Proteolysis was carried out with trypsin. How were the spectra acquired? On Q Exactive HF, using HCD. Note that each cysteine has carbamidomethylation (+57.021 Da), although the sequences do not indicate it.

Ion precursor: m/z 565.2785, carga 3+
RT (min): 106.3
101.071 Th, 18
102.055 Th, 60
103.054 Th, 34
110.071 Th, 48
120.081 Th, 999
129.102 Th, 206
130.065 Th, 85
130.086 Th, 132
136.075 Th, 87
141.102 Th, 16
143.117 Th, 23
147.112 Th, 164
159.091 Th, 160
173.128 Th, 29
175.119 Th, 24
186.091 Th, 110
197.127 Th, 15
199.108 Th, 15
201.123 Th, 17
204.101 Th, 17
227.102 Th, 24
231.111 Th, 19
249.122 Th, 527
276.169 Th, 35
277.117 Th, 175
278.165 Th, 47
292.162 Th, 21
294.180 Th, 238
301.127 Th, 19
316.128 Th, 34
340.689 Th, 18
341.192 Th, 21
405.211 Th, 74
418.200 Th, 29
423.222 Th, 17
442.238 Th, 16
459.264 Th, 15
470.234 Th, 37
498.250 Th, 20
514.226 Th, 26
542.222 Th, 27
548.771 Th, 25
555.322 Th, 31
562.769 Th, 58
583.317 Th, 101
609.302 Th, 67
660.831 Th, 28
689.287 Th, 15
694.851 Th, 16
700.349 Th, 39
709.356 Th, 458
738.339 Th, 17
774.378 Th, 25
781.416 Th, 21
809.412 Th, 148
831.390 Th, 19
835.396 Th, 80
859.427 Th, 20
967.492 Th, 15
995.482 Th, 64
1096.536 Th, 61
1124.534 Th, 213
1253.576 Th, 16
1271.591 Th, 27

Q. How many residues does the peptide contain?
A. Length: 13 residues.

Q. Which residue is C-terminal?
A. Lysine, symbol K.

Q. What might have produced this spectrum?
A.
* FEPSRELPEWEFK [99%]

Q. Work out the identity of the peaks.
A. 102.06 is immonium E | 120.08 is immonium F | 129.10 is y1-H2O | 130.09 is y1-NH3 | 147.11 is y1 | 159.09 is immonium W | 199.11 is int(EP-CO) | 227.10 is int(EP) | 249.12 is a2 | 276.17 is y2-H2O | 277.12 is b2 | 294.18 is y2 | 316.13 is int(EW) | 341.19 is int(PSR) | 405.21 is y3-H2O | 418.20 is y6++ | 423.22 is y3 | 470.23 is b8-NH3++ | 542.22 is int(PEWE) | 583.32 is int(PSREL) | 609.30 is y4 | 660.83 is y10++ | 689.29 is int(PEWEF) | 700.35 is y11-H2O++ | 709.36 is y11++ | 738.34 is y5 | 835.40 is y6 | 859.43 is b7 | 1271.59 is b10